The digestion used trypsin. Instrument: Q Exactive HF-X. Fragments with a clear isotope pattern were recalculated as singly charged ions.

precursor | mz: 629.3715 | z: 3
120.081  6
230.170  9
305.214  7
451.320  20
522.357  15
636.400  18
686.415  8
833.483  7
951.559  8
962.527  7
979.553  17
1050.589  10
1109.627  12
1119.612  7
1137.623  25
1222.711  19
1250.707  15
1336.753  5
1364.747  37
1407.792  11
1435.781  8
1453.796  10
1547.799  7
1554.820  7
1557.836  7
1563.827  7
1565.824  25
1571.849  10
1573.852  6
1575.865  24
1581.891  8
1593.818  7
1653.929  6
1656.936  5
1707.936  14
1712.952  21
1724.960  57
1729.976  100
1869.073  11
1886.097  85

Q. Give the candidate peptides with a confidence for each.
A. [+304.2071]-LREFEASLNAK[+304.2071]
Assignment confidence: 99%
Close rivals: none close

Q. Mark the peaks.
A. 451.320 y1; 522.357 y2; 636.400 y3; 979.553 b5; 1050.589 b6; 1137.623 b7; 1250.707 b8; 1364.747 b9; 1435.781 b10; 686.415 b3-NH3; 833.483 b4-NH3; 962.527 b5-NH3; 1119.612 b7-H2O; 951.559 a5; 1109.627 a7; 1222.711 a8; 1336.753 a9; 1407.792 a10; 1886.097 precursor; 120.081 imm. F; 305.214 cleaved tag

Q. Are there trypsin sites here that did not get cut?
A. Yes; the enzyme missed 1, after R2.

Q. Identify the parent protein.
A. Lamin-B1 (LMNB1, A0A9F5IP76), residues 137 to 147.

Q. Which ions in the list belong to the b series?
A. b5, b6, b7, b8, b9 and b10.